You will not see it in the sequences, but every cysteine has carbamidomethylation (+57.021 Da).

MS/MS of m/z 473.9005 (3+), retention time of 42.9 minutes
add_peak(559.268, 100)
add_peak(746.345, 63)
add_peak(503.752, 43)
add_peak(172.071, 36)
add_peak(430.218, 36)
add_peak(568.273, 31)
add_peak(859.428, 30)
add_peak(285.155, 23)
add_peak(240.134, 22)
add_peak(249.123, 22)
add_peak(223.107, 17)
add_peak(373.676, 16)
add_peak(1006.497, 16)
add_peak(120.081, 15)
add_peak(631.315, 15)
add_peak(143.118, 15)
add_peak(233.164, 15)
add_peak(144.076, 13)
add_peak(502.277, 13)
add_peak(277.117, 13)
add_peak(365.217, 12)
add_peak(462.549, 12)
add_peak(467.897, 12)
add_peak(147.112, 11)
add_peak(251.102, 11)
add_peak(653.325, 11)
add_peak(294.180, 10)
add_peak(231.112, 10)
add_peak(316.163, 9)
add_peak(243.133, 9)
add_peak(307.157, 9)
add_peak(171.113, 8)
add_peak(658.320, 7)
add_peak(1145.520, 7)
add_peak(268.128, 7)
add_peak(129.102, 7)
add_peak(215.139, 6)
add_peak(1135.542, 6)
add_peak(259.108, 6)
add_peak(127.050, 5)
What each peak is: 147.112 y1 | 294.180 y2 | 365.217 y3 | 502.277 y4 | 631.315 y5 | 316.163 y5²⁺ | 746.345 y6 | 373.676 y6²⁺ | 859.428 y7 | 430.218 y7²⁺ | 1006.497 y8 | 503.752 y8²⁺ | 1135.542 y9 | 568.273 y9²⁺ | 653.325 y11²⁺ | 172.071 b2 | 285.155 b3 | 129.102 y1-H2O | 307.157 y5-H2O²⁺ | 559.268 y9-H2O²⁺ | 268.128 b3-NH3 | 144.076 a2 | 467.897 parent-H2O³⁺ | 143.118 int. GI-CO | 171.113 int. GI | 215.139 int. IE-CO | 243.133 int. IE | 249.123 int. EF-CO | 259.108 int. EF-H2O | 277.117 int. EF | 120.081 Imm-F
Match: NGIEFIDEHAFK
P(correct): 0.99
Chemical formula: C65H94N16O20
Calculated monoisotopic mass: 1418.6830 Da
Precursor mass error: -2.4 ppm
Share of listed intensity explained: 85%
Cleavages seen: 11 of 11
Order not fixed by the main ion series: none

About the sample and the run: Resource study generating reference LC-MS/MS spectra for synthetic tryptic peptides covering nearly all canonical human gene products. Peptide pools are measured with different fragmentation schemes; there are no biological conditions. Conditions of this sample: run type: standard. Frag. method: HCD. Source: synthetic peptides.